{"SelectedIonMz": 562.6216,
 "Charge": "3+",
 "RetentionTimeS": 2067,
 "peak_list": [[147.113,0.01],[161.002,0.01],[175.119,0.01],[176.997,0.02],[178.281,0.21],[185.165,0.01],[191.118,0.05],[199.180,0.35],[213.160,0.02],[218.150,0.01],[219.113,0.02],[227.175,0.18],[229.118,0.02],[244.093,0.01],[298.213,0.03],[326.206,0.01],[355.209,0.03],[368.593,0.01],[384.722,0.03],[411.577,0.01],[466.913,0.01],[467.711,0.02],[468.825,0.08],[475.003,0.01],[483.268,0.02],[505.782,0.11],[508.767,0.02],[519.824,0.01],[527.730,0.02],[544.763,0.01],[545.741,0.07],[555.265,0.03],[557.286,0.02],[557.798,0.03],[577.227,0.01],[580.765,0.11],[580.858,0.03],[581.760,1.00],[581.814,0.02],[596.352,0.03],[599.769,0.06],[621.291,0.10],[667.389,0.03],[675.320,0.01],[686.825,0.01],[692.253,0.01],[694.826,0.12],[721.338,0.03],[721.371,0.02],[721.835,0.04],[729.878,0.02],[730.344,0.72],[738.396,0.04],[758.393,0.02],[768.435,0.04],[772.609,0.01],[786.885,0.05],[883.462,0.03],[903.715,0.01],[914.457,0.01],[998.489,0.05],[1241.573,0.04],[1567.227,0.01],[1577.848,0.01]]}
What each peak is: y1 = 147.113, internal AF-CO = 191.118, a2 = 199.180, y2 = 218.150, internal AF = 219.113, b2 = 227.175, internal DQ = 244.093, b3 = 298.213, y3 = 355.209, y7++ = 384.722, y4 = 483.268, y10-NH3++ = 555.265, y5 = 596.352, y11++ = 621.291, y6 = 667.389, y12++ = 694.826, y13-H2O++ = 721.338, y13-NH3++ = 721.835, y13++ = 730.344, y7 = 768.435, y14++ = 786.885, y8 = 883.462, y9 = 998.489, y11 = 1241.573
Possible peptides:
  LIAFDQDDTALQHAK	99%
Formula: C74H116N20O25 | Error: +0.5 ppm | Intensity explained: 49% | Taxon: Bacillus subtilis | Neutral mass: 1684.843 Da | Residues whose order the peaks leave open: D5-Q6

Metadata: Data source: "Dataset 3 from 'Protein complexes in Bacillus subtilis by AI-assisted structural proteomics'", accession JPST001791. Taxon: Bacillus subtilis subsp. subtilis str. 168. Recorded for this sample: strain: 168; material: cells, soluble proteome; treatment: in-cell crosslinking with DSSO; extract: crosslinked peptides enriched by cation exchange and size exclusion chromatography. Digestion: trypsin. Instrument: Orbitrap Fusion Lumos.